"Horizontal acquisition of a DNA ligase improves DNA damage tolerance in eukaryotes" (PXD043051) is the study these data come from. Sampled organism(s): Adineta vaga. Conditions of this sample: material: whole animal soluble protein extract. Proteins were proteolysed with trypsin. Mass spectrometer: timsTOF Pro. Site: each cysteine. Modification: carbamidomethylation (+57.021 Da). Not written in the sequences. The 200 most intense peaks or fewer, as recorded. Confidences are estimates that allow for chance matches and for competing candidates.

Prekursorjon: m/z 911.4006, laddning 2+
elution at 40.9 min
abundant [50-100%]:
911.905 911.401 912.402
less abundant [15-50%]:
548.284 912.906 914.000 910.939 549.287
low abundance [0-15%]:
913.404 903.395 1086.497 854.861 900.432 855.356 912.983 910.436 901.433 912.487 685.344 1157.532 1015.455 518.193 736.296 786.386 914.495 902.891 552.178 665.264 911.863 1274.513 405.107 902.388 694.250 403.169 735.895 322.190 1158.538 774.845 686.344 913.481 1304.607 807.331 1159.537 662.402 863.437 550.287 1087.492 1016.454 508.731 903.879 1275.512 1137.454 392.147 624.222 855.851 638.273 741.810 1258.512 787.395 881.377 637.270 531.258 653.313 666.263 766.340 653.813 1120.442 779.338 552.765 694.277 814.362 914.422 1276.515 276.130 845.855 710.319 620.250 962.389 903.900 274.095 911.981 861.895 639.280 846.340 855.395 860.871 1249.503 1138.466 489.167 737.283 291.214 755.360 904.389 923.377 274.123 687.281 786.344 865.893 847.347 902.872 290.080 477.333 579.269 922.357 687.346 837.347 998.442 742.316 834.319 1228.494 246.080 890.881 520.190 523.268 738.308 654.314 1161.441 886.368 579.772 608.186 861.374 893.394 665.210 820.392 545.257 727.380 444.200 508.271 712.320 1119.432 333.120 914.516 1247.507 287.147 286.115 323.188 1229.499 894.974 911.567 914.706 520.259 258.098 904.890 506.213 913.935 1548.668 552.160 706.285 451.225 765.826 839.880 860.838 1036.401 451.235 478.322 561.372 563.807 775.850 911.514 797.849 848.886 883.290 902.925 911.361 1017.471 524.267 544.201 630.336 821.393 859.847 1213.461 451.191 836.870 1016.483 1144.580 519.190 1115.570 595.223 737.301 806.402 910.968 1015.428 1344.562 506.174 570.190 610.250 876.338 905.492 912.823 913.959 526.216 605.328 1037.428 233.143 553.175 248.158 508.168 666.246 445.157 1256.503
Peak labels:
* 274.123 = b2
* 290.080 = CE internal
* 322.190 = y2
* 392.147 = EDF internal
* 403.169 = b3
* 405.107 = CED internal
* 451.235 = y3
* 518.193 = b4
* 531.258 = y4-NH3
* 548.284 = y4
* 549.287 = y4 13C
* 550.287 = y4 13C2
* 552.178 = CEDF internal
* 579.269 = y10^2+
* 579.772 = y10^2+ 13C
* 637.270 = a5
* 665.264 = b5
* 666.263 = b5 13C
* 685.344 = y5
* 686.344 = y5 13C
* 687.346 = y5 13C2
* 710.319 = y12^2+
* 736.296 = b6
* 737.301 = b6 13C
* 741.810 = b13-H2O^2+
* 742.316 = b13-H2O^2+ 13C
* 765.826 = y13-H2O^2+
* 766.340 = y13-NH3^2+
* 774.845 = y13^2+
* 779.338 = a7
* 786.386 = y6
* 787.395 = y6 13C
* 807.331 = b7
* 845.855 = y14-H2O^2+
* 846.340 = y14-NH3^2+
* 854.861 = y14^2+
* 855.356 = y14^2+ 13C
* 855.851 = y14^2+ 13C2
* 900.432 = y7
* 901.433 = y7 13C
* 902.388 = precursor-H2O^2+
* 902.872 = precursor-NH3^2+
* 902.891 = precursor-H2O^2+ 13C
* 903.395 = precursor-H2O^2+ 13C2
* 903.900 = precursor-H2O^2+ 13C3
* 911.401 = precursor^2+
* 922.357 = b8
* 998.442 = y8-NH3
* 1015.455 = y8
* 1016.454 = y8 13C
* 1036.401 = b9
* 1086.497 = y9
* 1087.492 = y9 13C
* 1119.432 = b10-H2O
* 1120.442 = b10-NH3
* 1137.454 = b10
* 1138.466 = b10 13C
* 1157.532 = y10
* 1158.538 = y10 13C
* 1159.537 = y10 13C2
* 1256.503 = b11-H2O
* 1274.513 = b11
* 1275.512 = b11 13C
* 1276.515 = b11 13C2
* 1304.607 = y11
* 1548.668 = y13
Ranking:
1. ICEDFAADNTHPEFR (very high)
Chemical formula: C78H112N22O27S
Share of listed intensity explained: 46%
Precursor neutral mass: 1820.787 Da
Order taken from the database: F14-R15